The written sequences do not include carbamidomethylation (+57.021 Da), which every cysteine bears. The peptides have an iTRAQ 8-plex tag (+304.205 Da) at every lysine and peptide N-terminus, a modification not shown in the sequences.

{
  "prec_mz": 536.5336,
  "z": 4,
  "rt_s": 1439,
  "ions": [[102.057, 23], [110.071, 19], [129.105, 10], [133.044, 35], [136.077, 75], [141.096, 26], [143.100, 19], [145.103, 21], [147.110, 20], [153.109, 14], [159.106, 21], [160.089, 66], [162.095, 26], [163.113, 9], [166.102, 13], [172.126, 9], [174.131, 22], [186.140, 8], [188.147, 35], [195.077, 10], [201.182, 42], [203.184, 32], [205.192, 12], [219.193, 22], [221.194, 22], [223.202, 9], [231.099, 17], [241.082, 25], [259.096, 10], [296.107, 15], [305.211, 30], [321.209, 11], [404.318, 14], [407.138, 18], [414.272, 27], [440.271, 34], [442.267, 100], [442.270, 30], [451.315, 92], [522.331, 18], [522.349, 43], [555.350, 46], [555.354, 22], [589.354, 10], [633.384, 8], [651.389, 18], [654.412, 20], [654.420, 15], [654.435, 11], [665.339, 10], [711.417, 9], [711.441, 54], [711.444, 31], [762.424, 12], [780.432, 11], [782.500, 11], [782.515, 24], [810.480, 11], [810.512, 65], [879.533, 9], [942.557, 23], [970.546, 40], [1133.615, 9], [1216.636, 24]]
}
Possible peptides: {"HLVGVCYTEEEAK": "firm, 99%"}
Molecular formula: C80[13C]14H151N23[15N]2O29S | Calculated monoisotopic mass: 2142.1241 Da | Matched intensity: 40% | Observed mass: 2142.105 Da | Residues whose order the peaks leave open: T8-E9
Marked peaks: 110.07 (imm. H) | 133.04 (imm. C(cam)) | 136.08 (imm. Y) | 305.21 (tag ion) | 414.27 (a1) | 442.27 (b1) | 451.32 (y1) | 522.35 (y2) | 555.35 (b2) | 633.38 (y3-H2O) | 651.39 (y3) | 654.42 (b3) | 711.44 (b4) | 762.42 (y4-H2O) | 780.43 (y4) | 782.52 (a5) | 810.51 (b5) | 970.55 (b6) | 1133.62 (b7) | 1216.64 (b8-H2O)

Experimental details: The sample originates from Mus musculus. Recorded for this sample: material: cultured fibroblast cells; time: 24 h treatment; medium: DMEM with 10% fetal bovine serum; mixed in run: normal NIH-3T3 and Ras-transformed NIH-3T3 cells treated with vehicle (DMSO), geldanamycin, PU-H71 or pochoxime A. The protein sample was treated with trypsin for digestion. The measurements were made on TripleTOF 5600.